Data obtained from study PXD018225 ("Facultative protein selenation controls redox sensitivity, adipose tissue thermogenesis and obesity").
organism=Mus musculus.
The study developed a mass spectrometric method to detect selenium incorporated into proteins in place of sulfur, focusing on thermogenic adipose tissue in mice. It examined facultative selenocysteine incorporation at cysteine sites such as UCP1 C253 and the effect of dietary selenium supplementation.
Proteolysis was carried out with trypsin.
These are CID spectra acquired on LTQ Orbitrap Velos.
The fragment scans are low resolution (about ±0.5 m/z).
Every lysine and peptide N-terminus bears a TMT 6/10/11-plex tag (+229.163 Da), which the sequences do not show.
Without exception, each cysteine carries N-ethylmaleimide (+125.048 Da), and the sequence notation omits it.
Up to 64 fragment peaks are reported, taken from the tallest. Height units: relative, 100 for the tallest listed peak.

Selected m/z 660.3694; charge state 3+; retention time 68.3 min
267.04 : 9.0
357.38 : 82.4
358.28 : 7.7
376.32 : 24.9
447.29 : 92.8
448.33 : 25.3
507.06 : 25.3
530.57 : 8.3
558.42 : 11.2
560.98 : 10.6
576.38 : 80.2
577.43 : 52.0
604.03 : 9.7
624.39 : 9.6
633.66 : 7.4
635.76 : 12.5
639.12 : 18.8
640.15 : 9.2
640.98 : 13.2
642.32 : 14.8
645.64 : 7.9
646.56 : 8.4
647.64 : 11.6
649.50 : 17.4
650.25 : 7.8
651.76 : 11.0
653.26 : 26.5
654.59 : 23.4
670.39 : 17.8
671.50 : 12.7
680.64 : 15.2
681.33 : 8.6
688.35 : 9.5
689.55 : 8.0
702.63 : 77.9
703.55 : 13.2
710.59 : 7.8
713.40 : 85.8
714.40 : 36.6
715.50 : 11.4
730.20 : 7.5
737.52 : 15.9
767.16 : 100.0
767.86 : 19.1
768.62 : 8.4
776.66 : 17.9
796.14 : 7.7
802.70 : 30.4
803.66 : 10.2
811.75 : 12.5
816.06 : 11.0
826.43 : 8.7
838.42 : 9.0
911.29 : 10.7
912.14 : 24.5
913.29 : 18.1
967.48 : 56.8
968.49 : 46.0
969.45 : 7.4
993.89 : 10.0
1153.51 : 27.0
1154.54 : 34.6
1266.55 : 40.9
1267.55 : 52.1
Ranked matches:
* LCVPAEWIHEAK | very strong, 99%
Formula: C86[13C]8H145N19[15N]2O23S
Monoisotopic mass: 1978.0752 Da
Mass error: +5.6 ppm
Protein: Nuclear pore complex protein Nup98-Nup96 (Nup98, Q6PFD9)
Taxon: Mus musculus
Order taken from the database: L1-V3, P4-A5
Annotated peaks: 767.16 [b10++], 447.29 [y2], 713.40 [y4], 357.38 [y4++], 576.38 [y3], 702.63 [b9++], 967.48 [b6], 1266.55 [b8], 714.40 [y4 iso1], 802.70 [b11++], 1153.51 [b7], 448.33 [y2 iso1], 507.06 [y6++], 376.32 [y1], 654.59 [precursor-H2O+++], 670.39 [b3], 642.32 [a3], 558.42 [y3-H2O], 838.42 [b5], 826.43 [y5], 633.66 [b8++]